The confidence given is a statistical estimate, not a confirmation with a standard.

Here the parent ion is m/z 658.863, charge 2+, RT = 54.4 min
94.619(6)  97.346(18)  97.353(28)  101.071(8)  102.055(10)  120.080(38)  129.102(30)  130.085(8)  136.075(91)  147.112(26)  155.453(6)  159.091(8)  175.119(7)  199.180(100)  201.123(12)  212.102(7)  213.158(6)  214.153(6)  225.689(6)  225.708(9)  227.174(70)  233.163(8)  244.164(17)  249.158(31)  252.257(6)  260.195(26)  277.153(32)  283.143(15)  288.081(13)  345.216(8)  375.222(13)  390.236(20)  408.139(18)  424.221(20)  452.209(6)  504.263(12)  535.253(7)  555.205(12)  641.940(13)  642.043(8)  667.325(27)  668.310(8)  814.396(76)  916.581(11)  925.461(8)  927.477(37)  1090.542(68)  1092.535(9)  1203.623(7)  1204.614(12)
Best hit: ILYLFYEDLK
Confidence: 0.95
Cleavages seen: 9 of 9 | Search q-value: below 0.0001 | Order taken from the database: none
Ion assignments: 102.055 is Imm-E | 120.080 is Imm-F | 129.102 is y1-18 | 130.085 is y1-17 | 136.075 is Imm-Y | 147.112 is y1 | 199.180 is a2 | 227.174 is b2 | 249.158 is int. LY-28 | 260.195 is y2 | 277.153 is int. LY | 375.222 is y3 | 390.236 is b3 | 408.139 is int. YED | 424.221 is int. YLF | 504.263 is y4 | 555.205 is int. FYED | 667.325 is y5 | 814.396 is y6 | 927.477 is y7 | 1090.542 is y8 | 1203.623 is y9

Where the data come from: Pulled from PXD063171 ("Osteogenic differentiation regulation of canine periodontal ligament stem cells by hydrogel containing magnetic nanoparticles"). Organism of origin: Canis lupus lupus. Sample conditions: material: periodontal ligament stem cells. Protein cleavage by trypsin. Instrument: Q Exactive.